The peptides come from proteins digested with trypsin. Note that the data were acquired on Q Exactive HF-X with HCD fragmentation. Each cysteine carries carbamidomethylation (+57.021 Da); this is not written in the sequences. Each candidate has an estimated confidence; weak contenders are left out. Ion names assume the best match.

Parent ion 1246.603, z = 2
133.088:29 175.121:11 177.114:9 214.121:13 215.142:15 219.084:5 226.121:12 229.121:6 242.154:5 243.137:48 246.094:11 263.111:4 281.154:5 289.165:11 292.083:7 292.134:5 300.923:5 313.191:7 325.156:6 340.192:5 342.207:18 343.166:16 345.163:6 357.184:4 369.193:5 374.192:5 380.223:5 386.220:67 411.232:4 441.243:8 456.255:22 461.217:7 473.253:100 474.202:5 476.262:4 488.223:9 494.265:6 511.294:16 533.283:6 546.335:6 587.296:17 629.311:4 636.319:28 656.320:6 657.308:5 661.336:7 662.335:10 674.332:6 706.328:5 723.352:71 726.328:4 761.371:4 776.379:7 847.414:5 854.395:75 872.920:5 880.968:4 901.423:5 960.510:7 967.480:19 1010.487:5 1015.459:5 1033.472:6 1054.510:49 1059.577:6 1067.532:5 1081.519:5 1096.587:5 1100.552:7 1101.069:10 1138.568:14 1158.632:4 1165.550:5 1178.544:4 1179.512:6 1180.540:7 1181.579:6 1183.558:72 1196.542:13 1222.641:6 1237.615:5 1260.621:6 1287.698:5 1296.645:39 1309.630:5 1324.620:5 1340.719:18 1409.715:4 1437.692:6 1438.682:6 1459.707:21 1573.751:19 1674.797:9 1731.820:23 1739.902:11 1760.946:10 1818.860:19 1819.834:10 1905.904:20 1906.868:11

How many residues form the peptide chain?
A total of 22 residues.

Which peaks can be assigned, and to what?
175.121 is y1, 214.121 is VN internal, 215.142 is a2, 219.084 is MS internal, 229.121 is EV internal, 243.137 is b2, 246.094 is NM internal, 289.165 is y2, 325.156 is EVN-H2O internal, 342.207 is b3, 343.166 is EVN internal, 345.163 is VNM internal, 369.193 is y3-NH3, 386.220 is y3, 456.255 is b4, 473.253 is y4, 587.296 is b5, 636.319 is y5, 656.320 is b6-H2O, 674.332 is b6, 706.328 is y6-NH3, 723.352 is y6, 854.395 is y7, 901.423 is b9-H2O, 967.480 is y8, 1015.459 is b10-H2O, 1033.472 is b10, 1054.510 is y9, 1165.550 is y10-H2O, 1179.512 is b11-NH3, 1183.558 is y10, 1196.542 is b11, 1296.645 is y11, 1309.630 is b12, 1438.682 is b13, 1459.707 is y12, 1573.751 is y13, 1674.797 is y14, 1731.820 is y15, 1818.860 is y16, 1905.904 is y17

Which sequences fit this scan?
IEVNMSSGTNYIESIMSYSPNR 0.90